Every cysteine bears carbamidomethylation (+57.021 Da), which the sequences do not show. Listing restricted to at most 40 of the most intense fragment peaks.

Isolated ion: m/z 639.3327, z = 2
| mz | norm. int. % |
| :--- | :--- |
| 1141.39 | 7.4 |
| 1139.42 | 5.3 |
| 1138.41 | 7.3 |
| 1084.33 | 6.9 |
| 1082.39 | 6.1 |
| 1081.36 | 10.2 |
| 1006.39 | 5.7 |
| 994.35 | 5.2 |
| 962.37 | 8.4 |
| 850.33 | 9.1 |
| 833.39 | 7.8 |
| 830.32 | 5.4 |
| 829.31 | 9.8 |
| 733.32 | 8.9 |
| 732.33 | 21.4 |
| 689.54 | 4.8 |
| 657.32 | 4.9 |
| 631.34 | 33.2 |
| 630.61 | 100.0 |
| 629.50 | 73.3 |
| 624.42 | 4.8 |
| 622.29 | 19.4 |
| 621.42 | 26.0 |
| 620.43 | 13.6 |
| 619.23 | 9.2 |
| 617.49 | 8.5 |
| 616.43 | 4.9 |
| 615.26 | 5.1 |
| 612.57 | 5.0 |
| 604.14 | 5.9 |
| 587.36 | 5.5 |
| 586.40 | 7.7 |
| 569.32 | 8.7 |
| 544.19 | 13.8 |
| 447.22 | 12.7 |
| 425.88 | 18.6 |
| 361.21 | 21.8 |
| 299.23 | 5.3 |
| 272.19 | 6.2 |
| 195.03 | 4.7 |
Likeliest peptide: NALETYASRPR
Confidence in the match: high, 99%
Modified residues: none
Molecular formula: C54H88N18O18
Precursor mass error: -1.2 ppm
Explained intensity: 36%
Bonds covered: 4 of 10
Precursor neutral mass: 1276.651 Da
Residues the ladder does not order: N1-L3, T5-Y6, A7-R9, P10-R11
Interpreted peaks: 630.61: p-H2O++ | 732.33: y6-NH3 | 425.88: y7++ | 850.33: b8 or y7 | 733.32: y6-NH3 isotope | 569.32: y5-NH3 | 962.37: y8-NH3 | 586.40: y5 | 272.19: y2 | 1006.39: b9 | 299.23: b3

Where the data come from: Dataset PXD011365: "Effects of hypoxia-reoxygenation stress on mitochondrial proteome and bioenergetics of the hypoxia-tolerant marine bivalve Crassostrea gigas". organism=Magallana gigas. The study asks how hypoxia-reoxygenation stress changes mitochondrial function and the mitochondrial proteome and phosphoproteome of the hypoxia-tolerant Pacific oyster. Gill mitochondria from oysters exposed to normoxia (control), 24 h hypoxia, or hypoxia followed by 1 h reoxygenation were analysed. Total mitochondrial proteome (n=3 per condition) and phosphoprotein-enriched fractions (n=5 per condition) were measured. Sample details: material: gill mitochondria; extract: phosphoprotein-enriched mitochondrial proteins. Enzymatic digestion was performed using trypsin. Acquired with CID fragmentation. Fragment masses are of low resolution, good to about 0.5 m/z.